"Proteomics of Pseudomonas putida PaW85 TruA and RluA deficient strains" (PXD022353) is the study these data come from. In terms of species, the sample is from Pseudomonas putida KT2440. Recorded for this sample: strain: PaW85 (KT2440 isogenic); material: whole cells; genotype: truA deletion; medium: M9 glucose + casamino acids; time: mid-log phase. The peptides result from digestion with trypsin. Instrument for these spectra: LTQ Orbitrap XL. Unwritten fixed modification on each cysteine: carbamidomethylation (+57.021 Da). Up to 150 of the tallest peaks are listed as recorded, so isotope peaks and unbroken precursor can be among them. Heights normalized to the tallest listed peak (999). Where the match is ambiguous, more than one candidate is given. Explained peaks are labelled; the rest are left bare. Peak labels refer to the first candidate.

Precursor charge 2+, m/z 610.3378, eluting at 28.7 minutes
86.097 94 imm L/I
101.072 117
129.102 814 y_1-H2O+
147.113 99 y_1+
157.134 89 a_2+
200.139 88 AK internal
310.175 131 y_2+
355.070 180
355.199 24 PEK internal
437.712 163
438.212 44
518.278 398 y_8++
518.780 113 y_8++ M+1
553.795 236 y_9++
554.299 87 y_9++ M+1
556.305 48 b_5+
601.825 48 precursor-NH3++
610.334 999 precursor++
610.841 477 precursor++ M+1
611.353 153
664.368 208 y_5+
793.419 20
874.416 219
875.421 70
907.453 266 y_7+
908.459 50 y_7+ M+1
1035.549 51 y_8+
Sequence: LAKNEPEKYK (high)
Molecular formula: C55H90N14O17
Calculated monoisotopic mass: 1218.6608 Da
Explained intensity: 82%
Bonds covered: 6 of 9
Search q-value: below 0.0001
Protein's organism: Pseudomonas putida